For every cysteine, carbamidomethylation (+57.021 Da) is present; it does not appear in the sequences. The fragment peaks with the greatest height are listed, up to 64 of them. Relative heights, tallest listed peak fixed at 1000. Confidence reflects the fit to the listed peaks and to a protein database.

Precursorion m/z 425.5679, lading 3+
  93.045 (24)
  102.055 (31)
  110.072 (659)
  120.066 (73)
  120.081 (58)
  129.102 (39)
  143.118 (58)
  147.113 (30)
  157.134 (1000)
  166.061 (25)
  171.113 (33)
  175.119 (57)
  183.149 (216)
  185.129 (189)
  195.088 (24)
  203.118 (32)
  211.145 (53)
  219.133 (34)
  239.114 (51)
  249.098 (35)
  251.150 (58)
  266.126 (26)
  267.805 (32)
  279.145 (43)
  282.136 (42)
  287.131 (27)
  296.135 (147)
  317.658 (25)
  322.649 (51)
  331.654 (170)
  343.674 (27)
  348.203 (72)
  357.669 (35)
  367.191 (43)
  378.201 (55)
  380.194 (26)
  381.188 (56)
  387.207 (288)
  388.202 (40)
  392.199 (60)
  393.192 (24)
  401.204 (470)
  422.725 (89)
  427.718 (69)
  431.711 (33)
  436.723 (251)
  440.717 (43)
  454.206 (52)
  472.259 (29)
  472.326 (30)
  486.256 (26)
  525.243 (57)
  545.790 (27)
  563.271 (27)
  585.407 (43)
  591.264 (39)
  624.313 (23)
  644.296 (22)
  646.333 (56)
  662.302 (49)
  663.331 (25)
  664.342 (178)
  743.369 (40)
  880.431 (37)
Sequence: ALPIHTSAGHAVT
Confidence: uncertain
Precursor neutral mass: 1273.682 Da
Peak identities:
m/z 120.066: y1
m/z 219.133: y2
m/z 743.369: y8
m/z 880.431: y9
m/z 440.717: y9 2+
m/z 545.790: y11 2+
m/z 185.129: b2
m/z 102.055: y1-H2O
m/z 624.313: y7-H2O
m/z 431.711: y9-H2O 2+
m/z 157.134: a2
m/z 266.126: internal-AGH
m/z 348.203: internal-PIH
m/z 110.072: immonium H

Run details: Proteolysis: trypsin. Spectra were acquired by HCD fragmentation.